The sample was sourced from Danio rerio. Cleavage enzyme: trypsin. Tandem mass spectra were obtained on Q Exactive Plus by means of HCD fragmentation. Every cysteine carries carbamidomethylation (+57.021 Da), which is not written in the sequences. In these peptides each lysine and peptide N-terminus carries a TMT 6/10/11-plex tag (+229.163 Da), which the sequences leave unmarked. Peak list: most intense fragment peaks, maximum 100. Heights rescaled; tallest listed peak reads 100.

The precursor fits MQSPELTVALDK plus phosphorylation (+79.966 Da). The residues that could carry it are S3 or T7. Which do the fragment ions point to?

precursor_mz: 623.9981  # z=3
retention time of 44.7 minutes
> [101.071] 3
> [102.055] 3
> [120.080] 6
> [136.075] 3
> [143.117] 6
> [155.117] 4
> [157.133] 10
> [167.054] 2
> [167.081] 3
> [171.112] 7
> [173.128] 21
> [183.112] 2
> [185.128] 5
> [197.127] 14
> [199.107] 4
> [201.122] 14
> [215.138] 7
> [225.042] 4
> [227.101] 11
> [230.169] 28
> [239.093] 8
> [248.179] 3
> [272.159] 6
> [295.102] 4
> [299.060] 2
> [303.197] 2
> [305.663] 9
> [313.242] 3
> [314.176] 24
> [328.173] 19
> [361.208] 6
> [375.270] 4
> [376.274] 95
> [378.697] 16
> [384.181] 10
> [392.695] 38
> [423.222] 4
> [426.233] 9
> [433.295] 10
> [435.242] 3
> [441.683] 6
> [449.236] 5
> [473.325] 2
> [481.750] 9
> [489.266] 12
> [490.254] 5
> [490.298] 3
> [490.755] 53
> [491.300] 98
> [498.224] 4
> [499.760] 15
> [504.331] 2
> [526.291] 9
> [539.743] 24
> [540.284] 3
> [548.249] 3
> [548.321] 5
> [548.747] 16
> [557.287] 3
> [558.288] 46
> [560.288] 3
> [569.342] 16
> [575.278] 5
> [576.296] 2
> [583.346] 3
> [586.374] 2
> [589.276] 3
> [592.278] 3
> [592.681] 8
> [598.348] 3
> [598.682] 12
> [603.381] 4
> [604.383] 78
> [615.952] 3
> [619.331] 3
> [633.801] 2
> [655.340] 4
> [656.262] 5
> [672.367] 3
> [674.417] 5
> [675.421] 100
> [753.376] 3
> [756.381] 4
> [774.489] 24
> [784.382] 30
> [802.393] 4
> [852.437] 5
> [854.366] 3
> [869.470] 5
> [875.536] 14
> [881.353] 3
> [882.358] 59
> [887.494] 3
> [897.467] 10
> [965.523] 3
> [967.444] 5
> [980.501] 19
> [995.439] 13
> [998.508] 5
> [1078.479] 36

Result: site S3, MQS(+79.97)PELTVALDK. Fits S3, not T7: y6 at 875.536, b5 at 882.358 and b6 at 995.439.

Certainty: 0.99
Peak annotations:
376.27  y1
491.30  y2
604.38  y3
675.42  y4
774.49  y5
875.54  y6
361.21  b1
489.27  b2
656.26  b3
882.36  b5
995.44  b6
586.37  y3-H2O
558.29  b3-H3PO4
655.34  b4-H3PO4
784.38  b5-H3PO4
897.47  b6-H3PO4
998.51  b7-H3PO4
1078.48  b7-H2O
854.37  a5
967.44  a6
143.12  int(VA-CO)
157.13  int(AL-CO)
171.11  int(VA)
173.13  int(TV-CO)
183.11  int(TV-H2O)
185.13  int(AL)
197.13  int(LT-H2O)
199.11  int(PE-CO)
201.12  int(TV)
215.14  int(LT)
227.10  int(PE)
272.16  int(TVA)
101.07  immonium Q
102.06  immonium E
230.17  whole tag